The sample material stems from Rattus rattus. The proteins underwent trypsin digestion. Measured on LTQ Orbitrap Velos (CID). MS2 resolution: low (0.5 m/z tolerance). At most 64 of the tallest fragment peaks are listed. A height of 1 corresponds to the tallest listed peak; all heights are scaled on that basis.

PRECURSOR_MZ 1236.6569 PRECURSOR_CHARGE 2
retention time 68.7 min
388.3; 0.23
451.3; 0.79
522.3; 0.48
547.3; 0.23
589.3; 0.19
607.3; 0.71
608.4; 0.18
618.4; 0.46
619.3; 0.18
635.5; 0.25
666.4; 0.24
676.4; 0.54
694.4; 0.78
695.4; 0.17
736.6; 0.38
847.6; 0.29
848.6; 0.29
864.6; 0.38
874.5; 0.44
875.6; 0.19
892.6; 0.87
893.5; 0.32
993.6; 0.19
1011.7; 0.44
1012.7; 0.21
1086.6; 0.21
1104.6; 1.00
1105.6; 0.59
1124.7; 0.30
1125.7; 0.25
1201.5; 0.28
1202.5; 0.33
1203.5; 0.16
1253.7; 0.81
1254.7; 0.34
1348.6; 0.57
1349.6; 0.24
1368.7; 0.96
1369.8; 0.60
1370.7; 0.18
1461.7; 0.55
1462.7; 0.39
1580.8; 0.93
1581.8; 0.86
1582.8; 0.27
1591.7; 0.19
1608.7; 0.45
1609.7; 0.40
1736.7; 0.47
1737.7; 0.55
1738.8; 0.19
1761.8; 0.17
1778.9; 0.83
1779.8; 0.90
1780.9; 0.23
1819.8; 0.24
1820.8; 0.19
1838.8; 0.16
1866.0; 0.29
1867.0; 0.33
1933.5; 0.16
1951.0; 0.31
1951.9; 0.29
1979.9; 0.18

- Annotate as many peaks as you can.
  451.3: y1
522.3: y2
635.5: y3
736.6: y4
864.6: y5
1011.7: y6
1124.7: y7
1253.7: y8
1368.7: y9
1580.8: y11
1778.9: y13
1866.0: y14
1979.9: y15
607.3: b3
694.4: b4
892.6: b6
1104.6: b8
1348.6: b10
1461.7: b11
1608.7: b12
1736.7: b13
1951.0: b15
847.6: y5-17
993.6: y6-18
1761.8: y13-17
589.3: b3-18
874.5: b6-18
1086.6: b8-18
1201.5: b9-18
1202.5: b9-17
1591.7: b12-17
1819.8: b14-18
666.4: a4
618.4: y3-17 or y8-18^2+
608.4: b3 isotope
695.4: b4 isotope
875.6: b6-18 isotope
893.5: b6 isotope
1012.7: y6 isotope
1105.6: b8 isotope
1125.7: y7 isotope
1203.5: b9-17 isotope
1254.7: y8 isotope
1349.6: b10 isotope
1369.8: y9 isotope
1462.7: b11 isotope
1581.8: y11 isotope
1609.7: b12 isotope
1737.7: b13 isotope
1779.8: y13 isotope
1867.0: y14 isotope
1951.9: b15 isotope

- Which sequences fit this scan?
  [iTRAQ8plex]-TSNSPTPDDELFQTLAK[iTRAQ8plex] - 99%

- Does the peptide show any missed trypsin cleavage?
  No.

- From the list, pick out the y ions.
  y1, y2, y3, y4, y5, y6, y7, y8, y9, y11, y13, y14 and y15.

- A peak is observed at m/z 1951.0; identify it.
  The peak at m/z 1951.0 is b15: the first 15 residues (TSNSPTPDDELFQTL), charge 1+.

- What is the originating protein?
  Carboxypeptidase N catalytic chain (Cpn1, Q9EQV8, Rattus norvegicus), residues 240 to 256.